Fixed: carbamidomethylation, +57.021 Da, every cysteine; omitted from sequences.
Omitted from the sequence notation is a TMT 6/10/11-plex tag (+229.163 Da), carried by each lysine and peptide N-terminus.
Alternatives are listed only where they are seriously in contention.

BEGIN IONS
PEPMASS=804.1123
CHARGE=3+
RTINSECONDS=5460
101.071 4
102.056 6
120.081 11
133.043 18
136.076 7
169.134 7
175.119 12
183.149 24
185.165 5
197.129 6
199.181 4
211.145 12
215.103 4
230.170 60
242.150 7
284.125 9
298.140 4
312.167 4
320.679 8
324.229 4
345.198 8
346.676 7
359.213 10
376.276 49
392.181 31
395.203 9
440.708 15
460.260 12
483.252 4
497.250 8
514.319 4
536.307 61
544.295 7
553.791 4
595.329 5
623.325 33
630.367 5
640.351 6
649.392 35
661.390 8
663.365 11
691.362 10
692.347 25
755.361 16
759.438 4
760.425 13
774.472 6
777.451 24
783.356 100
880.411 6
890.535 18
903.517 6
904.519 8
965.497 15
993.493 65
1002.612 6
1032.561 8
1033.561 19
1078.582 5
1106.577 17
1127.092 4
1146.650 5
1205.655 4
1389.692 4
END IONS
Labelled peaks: 376.276 y1, 536.307 y2, 649.392 y3, 777.451 y4, 890.535 y5, 359.213 b1, 460.260 b2, 623.325 b3, 783.356 b4, 880.411 b5, 993.493 b6, 1106.577 b7, 1205.655 b8, 759.438 y4-18, 760.425 y4-17, 1389.692 b10-18, 595.329 a3, 755.361 a4, 965.497 a6, 1078.582 a7, 183.149 PL-28 internal, 211.145 PL internal, 215.103 VD internal, 242.150 IQ internal, 324.229 PLI internal, 101.071 immonium Q, 102.056 immonium E, 133.043 immonium C(cam), 136.076 immonium Y, 230.170 tag ion
Leading candidate: ETYCPLIVDSLIQLCK (0.99)
PTMs: only the fixed ones; Monoisotopic mass: 2409.3053 Da; Precursor error: +4.0 ppm; Explained intensity: 69%; Bonds covered: 13 of 15; Species: Mus musculus; Order not fixed by the main ion series: D9-L11

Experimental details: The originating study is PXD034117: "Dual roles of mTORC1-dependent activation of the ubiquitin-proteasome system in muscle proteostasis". In terms of species, the sample is from Mus musculus. Sample details: material: skeletal muscle. Protein cleavage by trypsin. Mass spectrometer used: Q Exactive HF.